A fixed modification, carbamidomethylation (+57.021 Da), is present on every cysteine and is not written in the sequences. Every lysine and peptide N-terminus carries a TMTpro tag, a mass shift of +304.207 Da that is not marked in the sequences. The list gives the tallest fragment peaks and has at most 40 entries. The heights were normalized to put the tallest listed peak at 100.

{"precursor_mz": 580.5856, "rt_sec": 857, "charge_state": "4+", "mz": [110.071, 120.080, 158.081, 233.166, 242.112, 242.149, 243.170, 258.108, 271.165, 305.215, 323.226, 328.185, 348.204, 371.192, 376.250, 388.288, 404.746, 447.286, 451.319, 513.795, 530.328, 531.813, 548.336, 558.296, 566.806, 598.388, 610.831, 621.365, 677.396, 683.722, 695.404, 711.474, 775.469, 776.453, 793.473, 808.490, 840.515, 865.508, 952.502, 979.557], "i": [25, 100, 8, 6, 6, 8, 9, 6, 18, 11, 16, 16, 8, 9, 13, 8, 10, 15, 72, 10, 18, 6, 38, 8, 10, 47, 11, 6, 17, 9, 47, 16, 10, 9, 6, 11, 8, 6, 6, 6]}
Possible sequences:
* AATFIGNSTAIQELFK: 0.99
Formula: C94[13C]14H173N21[15N]4O30
Error: +0.1 ppm
Share of listed intensity explained: 67%
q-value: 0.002
Protein's organism: Homo sapiens
Measured neutral mass: 2318.313 Da
Specificity: one end was not made by the enzyme
Peak identities: 120.080 -> imm. F | 451.319 -> y1 | 598.388 -> y2 | 695.404 -> b4 | 548.336 -> b3 | 530.328 -> b3-H2O | 677.396 -> b4-H2O | 711.474 -> y3 | 447.286 -> b2 | 376.250 -> b1 | 305.215 -> cleaved tag | 808.490 -> b5 | 371.192 -> IQE internal | 840.515 -> y4 | 242.149 -> IQ internal | 258.108 -> QE internal | 865.508 -> b6 | 979.557 -> b7

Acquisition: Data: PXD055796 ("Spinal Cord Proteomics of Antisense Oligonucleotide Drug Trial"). Source species: Homo sapiens. Experimental condition: run type: fraction series; material: spinal cord tissue; extract: high-pH reversed-phase peptide fraction; fraction: 24. Digestion was done with trypsin. Instrument: Orbitrap Astral; fragmentation: HCD.